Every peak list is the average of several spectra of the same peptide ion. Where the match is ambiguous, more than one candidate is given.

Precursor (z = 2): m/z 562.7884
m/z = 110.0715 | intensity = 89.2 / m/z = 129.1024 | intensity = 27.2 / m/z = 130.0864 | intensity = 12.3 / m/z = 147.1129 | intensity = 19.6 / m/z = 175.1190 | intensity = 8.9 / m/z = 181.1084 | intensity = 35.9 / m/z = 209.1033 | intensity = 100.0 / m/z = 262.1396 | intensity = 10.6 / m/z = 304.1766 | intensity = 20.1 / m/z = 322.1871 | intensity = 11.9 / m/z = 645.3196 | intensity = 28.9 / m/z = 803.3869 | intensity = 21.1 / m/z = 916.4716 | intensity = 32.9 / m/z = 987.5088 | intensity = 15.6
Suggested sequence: HAIGTPASQDK
Match probability: 99%
Mods: none
Elemental formula: C47H77N15O17
Calculated monoisotopic mass: 1123.5622 Da
Taxon: Escherichia coli
Order taken from the database: G4-T5, P6-Q9
Fragment matches: 147.11 y1 | 262.14 y2 | 645.32 y6 | 803.39 y8 | 916.47 y9 | 987.51 y10 | 209.10 b2 | 322.19 b3 | 129.10 y1-H2O | 130.09 y1-NH3 | 304.18 b3-H2O | 181.11 a2 | 110.07 immonium H

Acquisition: The sample was taken from Escherichia coli. Ions fragmented via HCD.